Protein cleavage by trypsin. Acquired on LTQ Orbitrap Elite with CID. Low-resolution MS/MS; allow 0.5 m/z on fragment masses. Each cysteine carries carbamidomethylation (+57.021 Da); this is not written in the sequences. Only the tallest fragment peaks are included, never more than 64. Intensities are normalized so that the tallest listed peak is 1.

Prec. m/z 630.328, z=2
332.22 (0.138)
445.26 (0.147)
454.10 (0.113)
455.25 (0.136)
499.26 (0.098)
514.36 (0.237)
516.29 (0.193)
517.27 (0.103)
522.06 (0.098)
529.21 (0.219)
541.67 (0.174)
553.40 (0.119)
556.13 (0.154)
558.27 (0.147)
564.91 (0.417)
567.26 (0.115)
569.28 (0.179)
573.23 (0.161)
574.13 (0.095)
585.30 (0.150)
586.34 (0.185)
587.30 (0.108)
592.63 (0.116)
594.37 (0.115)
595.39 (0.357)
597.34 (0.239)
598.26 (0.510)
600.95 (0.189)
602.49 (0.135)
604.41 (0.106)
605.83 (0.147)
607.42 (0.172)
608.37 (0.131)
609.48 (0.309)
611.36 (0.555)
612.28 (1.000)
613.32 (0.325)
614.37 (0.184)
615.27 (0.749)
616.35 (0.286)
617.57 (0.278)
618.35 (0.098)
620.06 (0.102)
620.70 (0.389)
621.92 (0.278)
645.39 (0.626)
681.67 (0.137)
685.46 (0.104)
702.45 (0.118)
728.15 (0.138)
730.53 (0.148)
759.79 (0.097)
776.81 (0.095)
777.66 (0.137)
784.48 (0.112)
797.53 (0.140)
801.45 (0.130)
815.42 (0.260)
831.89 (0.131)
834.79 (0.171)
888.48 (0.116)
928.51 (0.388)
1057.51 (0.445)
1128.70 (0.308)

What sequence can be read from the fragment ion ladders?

The neutral mass is 1258.641 Da for the 2+ precursor at m/z 630.328.

y ladder, read from the C-terminal end, beginning with water plus a proton (19.018):
y ion 332.22: +313.20 = unidentified residues
y ion 445.26: +113.04 = L/I
y ion 558.27: +113.01 = L/I
y ion 645.39: +87.12 = S
y ion 801.45: +156.06 = a gap that fits R, or G + V (order open)
y ion 888.48: +87.03 = S
How far from the last y ion to MH+? 371.17 = unidentified residues

b series, read from the N-terminus, beginning at a proton (1.007):
b ion 516.29: +515.28 = unidentified residues
b ion 615.27: +98.98 = V
b ion 702.45: +87.18 = S
b ion 815.42: +112.97 = L/I
b ion 928.51: +113.09 = L/I
b ion 1057.51: +129.00 = E
b ion 1128.70: +71.19 = A
What is left from the last b ion to MH+ less water: 112.94 = L/I

The complement of y 801.45 lies 57.08 from b 516.29: G

These steps get as far as <gap 371.17>SGVSLLEAL, leaving the gaps open. Mass does not tell L from I, so L stands for either.

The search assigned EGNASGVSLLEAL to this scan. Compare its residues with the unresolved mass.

The gap of 371.17 is EGNA, calculated 371.144.
Whole peptide: calculated 1258.640 Da, measured 1258.641.

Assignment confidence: 99%
Peaks accounted for:
615.27 → b7
645.39 → y6
598.26 → b7-NH3
1057.51 → b11
928.51 → b10
1128.70 → b12
616.35 → b7 M+1
815.42 → b9
597.34 → b7-H2O
516.29 → b6
558.27 → y5
445.26 → y4
332.22 → y3
801.45 → y8
702.45 → b8
888.48 → y9